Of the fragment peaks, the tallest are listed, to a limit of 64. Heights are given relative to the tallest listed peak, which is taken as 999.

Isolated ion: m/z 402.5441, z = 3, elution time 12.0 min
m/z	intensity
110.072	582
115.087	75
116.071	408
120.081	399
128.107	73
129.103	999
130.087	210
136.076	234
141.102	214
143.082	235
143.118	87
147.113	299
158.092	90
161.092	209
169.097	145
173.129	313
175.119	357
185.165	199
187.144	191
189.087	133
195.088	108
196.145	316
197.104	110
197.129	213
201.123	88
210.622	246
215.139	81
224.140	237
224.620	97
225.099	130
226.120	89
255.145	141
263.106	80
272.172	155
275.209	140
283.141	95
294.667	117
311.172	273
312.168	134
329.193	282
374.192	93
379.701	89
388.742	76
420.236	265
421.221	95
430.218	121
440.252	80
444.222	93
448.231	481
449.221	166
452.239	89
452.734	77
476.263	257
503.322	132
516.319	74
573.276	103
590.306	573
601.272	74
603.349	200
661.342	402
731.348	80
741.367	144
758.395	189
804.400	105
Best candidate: QLS[-18.0106]HPANFGPR (85%); another sequence or form (15%)
Modifications: dehydration on S3
Elemental formula: C54H80N18O14
Share of listed intensity explained: 46%
Bond coverage: 8 of 10
Organism: Homo sapiens
Labelled peaks:
imm(H)	110.072
imm(F)	120.081
PA-CO internal	141.102
y1-NH3	158.092
PA internal	169.097
y1	175.119
b2-H2O	224.140
b4²⁺	224.620
y2-NH3	255.145
y2	272.172
PAN internal	283.141
b3	311.172
y3-NH3	312.168
y3	329.193
y7²⁺	379.701
a4	420.236
b4-H2O	430.218
b4	448.231
y4	476.263
y5-NH3	573.276
y5	590.306
y6	661.342
y7-NH3	741.367
y7	758.395

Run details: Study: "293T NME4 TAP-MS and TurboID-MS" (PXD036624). Derived from Homo sapiens. The sample: strain: HEK293T; material: cells; treatment: bait: NME4. Proteins were cut into peptides with trypsin. The fragmentation method was HCD, and the measurements were made on Q Exactive HF.